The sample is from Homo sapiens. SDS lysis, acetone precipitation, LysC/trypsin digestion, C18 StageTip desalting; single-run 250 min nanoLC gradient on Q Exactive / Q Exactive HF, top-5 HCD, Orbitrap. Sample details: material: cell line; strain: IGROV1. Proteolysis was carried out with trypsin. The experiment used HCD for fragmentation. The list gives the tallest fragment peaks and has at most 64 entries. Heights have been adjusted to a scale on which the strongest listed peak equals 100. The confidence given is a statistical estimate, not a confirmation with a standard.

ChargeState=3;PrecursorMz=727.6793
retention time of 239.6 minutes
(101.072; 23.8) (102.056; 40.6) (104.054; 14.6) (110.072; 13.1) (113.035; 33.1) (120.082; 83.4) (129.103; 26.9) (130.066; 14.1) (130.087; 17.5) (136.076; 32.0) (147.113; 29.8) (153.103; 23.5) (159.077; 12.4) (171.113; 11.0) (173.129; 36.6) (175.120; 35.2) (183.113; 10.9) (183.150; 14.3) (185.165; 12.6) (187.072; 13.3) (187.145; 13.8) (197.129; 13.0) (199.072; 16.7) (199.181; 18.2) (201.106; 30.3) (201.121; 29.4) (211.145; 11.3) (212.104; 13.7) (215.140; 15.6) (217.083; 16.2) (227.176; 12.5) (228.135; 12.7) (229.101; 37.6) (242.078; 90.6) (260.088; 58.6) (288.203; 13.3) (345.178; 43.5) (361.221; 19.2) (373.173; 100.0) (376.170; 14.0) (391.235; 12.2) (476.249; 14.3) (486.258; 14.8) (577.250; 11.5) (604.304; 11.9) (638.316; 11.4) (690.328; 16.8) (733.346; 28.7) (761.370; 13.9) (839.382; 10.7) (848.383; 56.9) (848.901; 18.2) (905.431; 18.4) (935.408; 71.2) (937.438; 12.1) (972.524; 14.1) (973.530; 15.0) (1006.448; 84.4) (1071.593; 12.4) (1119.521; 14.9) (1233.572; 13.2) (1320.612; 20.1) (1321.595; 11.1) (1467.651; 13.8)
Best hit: [Carbamyl]-SEIIPMFSNLASDEQDSVR, 0.99
Molecular formula: C91H145N25O35S | Matched intensity: 65% | Cleavages seen: 14 of 18 | Protein: Serine/threonine-protein phosphatase 2A 65 kDa regulatory subunit A alpha isoform (PPP2R1A, P30153) | Location: 203-221 | Order not shown by the fragments: S1-E2, P5-F7, S17-V18
Matched peaks:
ion	m/z
Imm-Q	101.07
Imm-E	102.06
Imm-M	104.05
Imm-F	120.08
int. AS	159.08
y1	175.12
int. IP-CO	183.15
int. II-CO	199.18
int. PM-CO	201.11
int. IP	211.15
int. II	227.18
int. NL	228.14
int. PM	229.10
b2-H2O	242.08
b2	260.09
a3	345.18
y3	361.22
b3	373.17
int. PMF	376.17
y4	476.25
b4	486.26
int. PMFSN	577.25
y5	604.30
int. PMFSNL	690.33
y6	733.35
y15-H2O²⁺	839.38
y7	848.38
y8	935.41
y9	1006.45
y10	1119.52
y11	1233.57
y12	1320.61